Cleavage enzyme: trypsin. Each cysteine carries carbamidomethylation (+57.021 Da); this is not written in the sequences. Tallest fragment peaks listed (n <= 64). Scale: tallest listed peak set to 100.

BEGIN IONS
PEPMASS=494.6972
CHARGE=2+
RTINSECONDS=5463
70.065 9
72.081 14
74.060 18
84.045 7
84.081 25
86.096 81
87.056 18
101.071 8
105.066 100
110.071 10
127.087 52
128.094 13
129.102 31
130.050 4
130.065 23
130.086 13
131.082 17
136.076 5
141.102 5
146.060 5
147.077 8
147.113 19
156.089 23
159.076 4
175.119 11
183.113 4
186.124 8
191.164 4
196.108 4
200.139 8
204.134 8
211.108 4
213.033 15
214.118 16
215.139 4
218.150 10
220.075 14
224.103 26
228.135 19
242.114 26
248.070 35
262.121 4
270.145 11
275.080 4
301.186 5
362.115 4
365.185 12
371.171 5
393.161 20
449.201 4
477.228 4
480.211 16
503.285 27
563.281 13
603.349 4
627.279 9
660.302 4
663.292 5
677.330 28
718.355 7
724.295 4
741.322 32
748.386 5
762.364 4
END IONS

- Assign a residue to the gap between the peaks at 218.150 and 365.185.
  Here the gap is 147.035, a match for methionine (M) with oxidation with its residue mass of 147.035.

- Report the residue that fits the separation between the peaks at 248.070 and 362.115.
  The difference is 114.045, which corresponds to asparagine (N), residue mass 114.043.

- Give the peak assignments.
  imm. K-NH3 at 84.081, imm. N at 87.056, y1-H2O at 129.102, y1-NH3 at 130.086, y1 at 147.113, y2-H2O at 200.139, y2 at 218.150, a2 at 220.075, b2 at 248.070, y3-CH4SO at 301.186, b3 at 362.115, y3 at 365.185, y4 at 480.211, y5-CH4SO at 563.281, y5 at 627.279, y6-NH3 at 724.295, y6 at 741.322

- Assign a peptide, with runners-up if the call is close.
  SCNFDM(ox)AK
Estimated confidence: 0.99
Could also be: nothing close

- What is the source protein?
  Putative beta-lactamase HcpE (hcpE, O25021, Helicobacter pylori), residues 159 to 166.

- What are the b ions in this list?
  b2 and b3.